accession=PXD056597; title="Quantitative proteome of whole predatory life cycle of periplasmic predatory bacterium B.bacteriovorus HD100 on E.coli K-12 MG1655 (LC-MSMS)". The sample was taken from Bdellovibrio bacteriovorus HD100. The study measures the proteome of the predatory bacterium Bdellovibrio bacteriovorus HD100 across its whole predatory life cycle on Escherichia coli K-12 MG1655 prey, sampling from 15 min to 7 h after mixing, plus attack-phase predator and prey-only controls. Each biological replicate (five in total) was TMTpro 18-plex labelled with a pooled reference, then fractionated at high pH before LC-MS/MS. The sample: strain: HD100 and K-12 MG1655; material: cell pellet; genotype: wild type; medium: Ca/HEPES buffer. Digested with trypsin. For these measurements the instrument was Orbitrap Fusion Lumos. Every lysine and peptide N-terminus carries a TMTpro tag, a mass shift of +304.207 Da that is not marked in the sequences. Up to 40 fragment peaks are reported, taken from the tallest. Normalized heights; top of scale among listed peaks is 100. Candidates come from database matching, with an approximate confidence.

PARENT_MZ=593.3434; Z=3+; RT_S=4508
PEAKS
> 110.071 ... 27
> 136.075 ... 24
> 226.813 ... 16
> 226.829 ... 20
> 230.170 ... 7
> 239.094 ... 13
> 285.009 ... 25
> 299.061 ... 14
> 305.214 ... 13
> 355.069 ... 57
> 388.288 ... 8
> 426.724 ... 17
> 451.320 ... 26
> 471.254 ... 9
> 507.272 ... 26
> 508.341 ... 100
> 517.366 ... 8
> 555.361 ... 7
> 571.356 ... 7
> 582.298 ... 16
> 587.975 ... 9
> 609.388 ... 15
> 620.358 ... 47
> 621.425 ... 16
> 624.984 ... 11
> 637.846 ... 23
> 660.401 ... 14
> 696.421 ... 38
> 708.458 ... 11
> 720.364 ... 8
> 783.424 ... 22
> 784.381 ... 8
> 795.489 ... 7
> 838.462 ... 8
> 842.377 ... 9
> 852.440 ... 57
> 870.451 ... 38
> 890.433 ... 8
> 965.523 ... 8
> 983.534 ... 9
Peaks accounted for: {"imm(Y)": 136.075, "cleaved tag": 305.214, "y1": 451.320, "b2": 507.272, "y2": 508.341, "y3": 609.388, "b3": 620.358, "y4": 696.421, "b4": 783.424, "y5": 795.489, "b5-H2O": 852.440, "b5": 870.451, "b6-H2O": 965.523, "b6": 983.534}
First choice: SDLYSLVSTGK (confidence 99%)
Mods: only the fixed ones
Precursor mass error: -2.0 ppm
Bonds covered: 9 of 10
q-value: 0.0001
Species: Bdellovibrio bacteriovorus